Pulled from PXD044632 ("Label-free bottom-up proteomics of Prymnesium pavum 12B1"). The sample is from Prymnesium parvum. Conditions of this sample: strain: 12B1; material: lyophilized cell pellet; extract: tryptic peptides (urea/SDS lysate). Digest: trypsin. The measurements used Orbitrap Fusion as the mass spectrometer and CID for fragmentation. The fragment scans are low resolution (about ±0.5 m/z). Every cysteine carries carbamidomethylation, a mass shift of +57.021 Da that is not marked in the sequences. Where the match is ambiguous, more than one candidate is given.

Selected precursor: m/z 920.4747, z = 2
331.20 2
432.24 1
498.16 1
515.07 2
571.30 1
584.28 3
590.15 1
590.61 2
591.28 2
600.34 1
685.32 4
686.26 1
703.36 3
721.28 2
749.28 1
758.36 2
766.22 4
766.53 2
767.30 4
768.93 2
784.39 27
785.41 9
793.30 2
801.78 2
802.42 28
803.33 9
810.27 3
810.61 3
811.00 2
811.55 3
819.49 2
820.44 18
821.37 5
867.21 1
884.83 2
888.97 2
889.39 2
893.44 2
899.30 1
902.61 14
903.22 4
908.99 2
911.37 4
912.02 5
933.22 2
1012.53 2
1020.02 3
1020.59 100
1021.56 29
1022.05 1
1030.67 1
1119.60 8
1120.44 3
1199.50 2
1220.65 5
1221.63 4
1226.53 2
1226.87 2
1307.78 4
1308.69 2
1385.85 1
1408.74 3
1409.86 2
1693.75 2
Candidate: TTTQTSTVPIGYMQALK 99%
Monoisotopic mass: 1838.9448 Da
Backbone bonds with an ion: 6 of 16
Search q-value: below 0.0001
From protein: ADP,ATP carrier protein (AB1Y20_022401, A0AB34JJH5)
Species: Prymnesium parvum
Residues the ladder does not order: T1-Q4, P9-Q14, A15-K17
Peak identities: 1020.59: y9+, 1021.56: y9+ 13C, 802.42: b8-H2O+, 820.44: b8+, 803.33: b8-H2O+ 13C, 1119.60: y10+, 821.37: b8+ 13C, 1220.65: y11+, 911.37: precursor-H2O++, 1221.63: y11+ 13C, 1307.78: y12+, 703.36: b7-H2O+, 1408.74: y13+, 1120.44: y10+ 13C, 331.20: y3+, 1409.86: y13+ 13C, 1308.69: y12+ 13C